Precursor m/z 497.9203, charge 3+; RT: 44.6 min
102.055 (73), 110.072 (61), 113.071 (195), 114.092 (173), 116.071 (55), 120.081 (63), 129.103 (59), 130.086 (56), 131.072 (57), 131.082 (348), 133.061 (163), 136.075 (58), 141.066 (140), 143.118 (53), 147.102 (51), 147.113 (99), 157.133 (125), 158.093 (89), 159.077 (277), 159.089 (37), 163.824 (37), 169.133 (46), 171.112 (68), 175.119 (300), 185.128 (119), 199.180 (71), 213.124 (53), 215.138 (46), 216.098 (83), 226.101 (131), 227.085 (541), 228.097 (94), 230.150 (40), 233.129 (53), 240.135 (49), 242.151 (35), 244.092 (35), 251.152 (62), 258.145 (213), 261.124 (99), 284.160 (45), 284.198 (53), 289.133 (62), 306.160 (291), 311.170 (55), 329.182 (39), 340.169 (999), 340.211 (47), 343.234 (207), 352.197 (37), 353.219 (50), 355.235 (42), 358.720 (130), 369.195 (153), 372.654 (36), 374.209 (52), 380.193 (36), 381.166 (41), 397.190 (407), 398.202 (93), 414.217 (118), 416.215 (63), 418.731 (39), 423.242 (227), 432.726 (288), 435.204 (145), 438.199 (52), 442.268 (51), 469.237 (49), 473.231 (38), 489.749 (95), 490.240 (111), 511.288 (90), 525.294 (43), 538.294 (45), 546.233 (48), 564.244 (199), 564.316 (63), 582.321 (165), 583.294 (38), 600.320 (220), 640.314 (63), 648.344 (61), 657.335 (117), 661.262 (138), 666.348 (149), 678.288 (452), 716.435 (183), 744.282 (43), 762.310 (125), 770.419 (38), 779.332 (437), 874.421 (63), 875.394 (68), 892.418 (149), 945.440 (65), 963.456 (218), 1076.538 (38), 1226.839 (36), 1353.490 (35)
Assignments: 175.119 [y1+]; 306.160 [y2+]; 435.204 [y3+]; 564.244 [y4+]; 678.288 [y5+]; 779.332 [y6+]; 892.418 [y7+]; 963.456 [y8+]; 1076.538 [y9+]; 159.077 [b2+]; 416.215 [b5+]; 158.093 [y1-NH3+]; 289.133 [y2-NH3+]; 546.233 [y4-H2O+]; 661.262 [y5-NH3+]; 762.310 [y6-NH3+]; 381.166 [y6-H2O++]; 875.394 [y7-NH3+]; 438.199 [y7-NH3++]; 945.440 [y8-H2O+]; 473.231 [y8-H2O++]; 141.066 [b2-H2O+]; 228.097 [b3-H2O+]; 398.202 [b5-H2O+]; 511.288 [b6-H2O+]; 582.321 [b7-H2O+]; 131.082 [a2+]; 240.135 [int. SGL-H2O]; 258.145 [int. SGL]; 284.198 [int. GLL]; 311.170 [int. LTN-H2O]; 329.182 [int. LTN]; 355.235 [int. GLLA]; 102.055 [immonium E]
Possible peptides: {"GTSGLLALTNEEMR": "almost certain, 99%"}
Modified residues: none | Monoisotopic mass: 1490.7399 Da | Precursor mass error: -0.6 ppm | Intensity explained: 40% | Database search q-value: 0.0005 | Neutral mass: 1490.739 Da

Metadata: The digest was prepared with trypsin. Mass spectrometer: Q Exactive HF. Fragmentation method: HCD.